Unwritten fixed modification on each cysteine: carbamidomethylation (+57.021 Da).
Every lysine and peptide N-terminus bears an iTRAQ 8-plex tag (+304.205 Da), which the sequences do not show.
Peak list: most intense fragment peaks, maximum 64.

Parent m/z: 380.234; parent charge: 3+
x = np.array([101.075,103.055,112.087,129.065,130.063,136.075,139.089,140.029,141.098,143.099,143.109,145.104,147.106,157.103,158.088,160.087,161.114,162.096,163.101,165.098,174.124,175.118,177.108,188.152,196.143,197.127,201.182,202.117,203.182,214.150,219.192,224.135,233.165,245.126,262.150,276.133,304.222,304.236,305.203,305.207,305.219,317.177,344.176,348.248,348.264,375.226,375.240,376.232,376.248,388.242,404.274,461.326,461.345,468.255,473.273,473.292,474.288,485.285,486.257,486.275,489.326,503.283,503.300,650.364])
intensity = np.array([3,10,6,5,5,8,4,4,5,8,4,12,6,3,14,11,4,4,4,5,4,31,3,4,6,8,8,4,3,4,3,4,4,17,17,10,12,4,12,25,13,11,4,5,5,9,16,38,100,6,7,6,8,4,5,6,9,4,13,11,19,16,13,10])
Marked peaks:
mz,ion
175.118,y1
262.150,y2
375.240,y3
503.300,y4
650.364,y5
376.248,b1
489.326,b2
245.126,y2-NH3
485.285,y4-H2O
486.275,y4-NH3
317.177,y5-NH3^2
461.345,a2
112.087,R-NH3 immonium
Top candidate: ALFQLSR
Confidence in the match: 99%
Modified residues: only the fixed ones
Share of listed intensity explained: 40%
Bonds covered: 6 of 6
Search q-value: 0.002
From protein: Protein unc-45 homolog A (Unc45a, Q99KD5)
Residues: 573-579
Protein's organism: Mus musculus
Order not fixed by the main ion series: none

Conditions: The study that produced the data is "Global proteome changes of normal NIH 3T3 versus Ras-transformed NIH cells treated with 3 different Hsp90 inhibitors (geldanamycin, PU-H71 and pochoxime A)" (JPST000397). Sample species: Mus musculus. The sample: material: cultured fibroblast cells; time: 24 h treatment; medium: DMEM with 10% fetal bovine serum; mixed in run: normal NIH-3T3 and Ras-transformed NIH-3T3 cells treated with vehicle (DMSO), geldanamycin, PU-H71 or pochoxime A. Protein cleavage by trypsin. Spectrometer: TripleTOF 5600.